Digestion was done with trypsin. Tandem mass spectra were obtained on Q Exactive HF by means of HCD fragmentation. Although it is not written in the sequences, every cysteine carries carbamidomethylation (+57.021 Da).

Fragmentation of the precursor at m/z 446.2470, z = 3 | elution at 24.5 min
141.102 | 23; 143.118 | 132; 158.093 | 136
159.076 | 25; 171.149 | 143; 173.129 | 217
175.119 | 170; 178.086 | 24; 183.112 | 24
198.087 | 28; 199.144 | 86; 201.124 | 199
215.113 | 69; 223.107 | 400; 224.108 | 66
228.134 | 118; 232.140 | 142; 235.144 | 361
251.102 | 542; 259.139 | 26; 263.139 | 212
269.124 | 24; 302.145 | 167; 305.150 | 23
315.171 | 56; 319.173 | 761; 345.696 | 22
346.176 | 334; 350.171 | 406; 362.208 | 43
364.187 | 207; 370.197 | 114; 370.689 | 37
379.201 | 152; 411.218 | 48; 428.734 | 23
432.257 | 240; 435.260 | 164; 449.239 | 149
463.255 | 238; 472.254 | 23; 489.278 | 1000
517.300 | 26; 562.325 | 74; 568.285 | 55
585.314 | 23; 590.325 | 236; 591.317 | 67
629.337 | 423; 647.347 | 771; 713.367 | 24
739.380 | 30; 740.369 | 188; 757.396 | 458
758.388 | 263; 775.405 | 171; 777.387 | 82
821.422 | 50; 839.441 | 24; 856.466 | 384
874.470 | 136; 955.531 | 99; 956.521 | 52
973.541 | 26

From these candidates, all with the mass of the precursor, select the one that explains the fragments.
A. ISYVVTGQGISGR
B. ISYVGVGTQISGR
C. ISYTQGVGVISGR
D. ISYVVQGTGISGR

Pick D, ISYVVQGTGISGR. Ion matches (b and y): 12 for A, 9 for B, 7 for C and 14 for D.

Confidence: 99%
Annotation: {"y1-NH3": 158.093, "int(GT)": 159.076, "int(VV-CO)": 171.149, "a2": 173.129, "y1": 175.119, "b2-H2O": 183.112, "int(VV)": 199.144, "b2": 201.124, "y2-NH3": 215.113, "int(SY-CO)": 223.107, "int(VQ)": 228.134, "y2": 232.140, "int(YV-CO)": 235.144, "int(SY)": 251.102, "int(YV)": 263.139, "y3-NH3": 302.145, "y7-H2O++": 315.171, "y3": 319.173, "b3-H2O": 346.176, "int(SYV)": 350.171, "int(YVV)": 362.208, "b3": 364.187, "y8-H2O++": 379.201, "y9-H2O++": 428.734, "y4": 432.257, "a4": 435.260, "int(SYVV)": 449.239, "b4": 463.255, "y5-NH3": 472.254, "y5": 489.278, "b5": 562.325, "y6": 590.325, "y7-H2O": 629.337, "y7": 647.347, "y8-H2O": 757.396, "y8": 775.405, "y9-H2O": 856.466, "y9": 874.470, "y10-H2O": 955.531, "y10-NH3": 956.521, "y10": 973.541}